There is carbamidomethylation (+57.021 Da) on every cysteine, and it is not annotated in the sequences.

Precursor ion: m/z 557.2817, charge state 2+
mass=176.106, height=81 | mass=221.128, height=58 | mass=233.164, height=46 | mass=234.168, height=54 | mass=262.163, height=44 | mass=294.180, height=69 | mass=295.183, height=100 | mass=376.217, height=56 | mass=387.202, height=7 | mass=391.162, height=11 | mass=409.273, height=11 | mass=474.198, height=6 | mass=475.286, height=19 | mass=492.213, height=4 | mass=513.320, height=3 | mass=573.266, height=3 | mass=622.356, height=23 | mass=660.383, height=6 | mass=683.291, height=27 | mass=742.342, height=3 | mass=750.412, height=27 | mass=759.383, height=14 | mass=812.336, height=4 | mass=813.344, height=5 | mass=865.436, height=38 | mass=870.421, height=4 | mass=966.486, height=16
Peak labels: 376.217 (y3); 475.286 (y4); 622.356 (y5); 750.412 (y7); 865.436 (y8); 966.486 (y9); 492.213 (b5); 474.198 (b5-18); 221.128 (a2); 391.162 (int(N(+0.98)GAF))
Match: FTN(+0.98)GAFVTQK 0.99
Mods: deamidation on N3
Mass error: -1.2 ppm
Intensity explained: 35%
Bond coverage: 6 of 9
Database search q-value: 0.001
Observed mass: 1112.549 Da
Stretches of unproven order: G4-A5, T8-K10

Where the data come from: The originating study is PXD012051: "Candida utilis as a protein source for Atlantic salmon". Sample from Salmo salar. Experimental condition: material: blood plasma. The protease used was trypsin. Tandem mass spectra were obtained on Q Exactive.